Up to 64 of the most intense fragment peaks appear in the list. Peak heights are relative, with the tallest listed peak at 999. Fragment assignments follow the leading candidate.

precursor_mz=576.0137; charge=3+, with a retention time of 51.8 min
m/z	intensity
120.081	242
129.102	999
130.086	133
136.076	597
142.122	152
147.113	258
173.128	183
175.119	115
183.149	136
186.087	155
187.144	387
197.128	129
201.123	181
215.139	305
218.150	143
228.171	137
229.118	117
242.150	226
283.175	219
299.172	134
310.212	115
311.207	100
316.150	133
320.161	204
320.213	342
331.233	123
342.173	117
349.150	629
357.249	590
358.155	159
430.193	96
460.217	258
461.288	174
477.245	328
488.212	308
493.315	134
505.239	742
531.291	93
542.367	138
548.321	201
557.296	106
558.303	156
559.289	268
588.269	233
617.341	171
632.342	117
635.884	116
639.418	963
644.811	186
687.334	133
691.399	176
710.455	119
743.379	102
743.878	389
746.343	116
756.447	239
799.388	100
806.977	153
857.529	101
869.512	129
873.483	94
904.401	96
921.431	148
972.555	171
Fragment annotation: {"immonium F": 120.081, "y1-H2O+": 129.102, "y1-NH3+": 130.086, "y1+": 147.113, "a2+": 187.144, "b2-H2O+": 197.128, "b2+": 215.139, "int(PGK)": 283.175, "int(IQG)": 299.172, "b3-H2O+": 310.212, "y6++": 320.213, "y3+": 357.249, "int(PGKPL)": 493.315, "y5+": 542.367, "y12++": 635.884, "y6+": 639.418, "y13-NH3++": 691.399, "y7+": 710.455, "y14++": 756.447, "y15++": 806.977, "y8+": 857.529, "b8+": 869.512, "y9+": 972.555}
Proposed peptides: {"LTIQGLKDFAPGKPLK": 0.99}
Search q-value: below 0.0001
Species: Mus musculus

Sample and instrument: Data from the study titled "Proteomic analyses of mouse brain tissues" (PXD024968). Source species: Mus musculus. Peptides were generated by digestion with trypsin. Instrument: Q Exactive HF, HCD.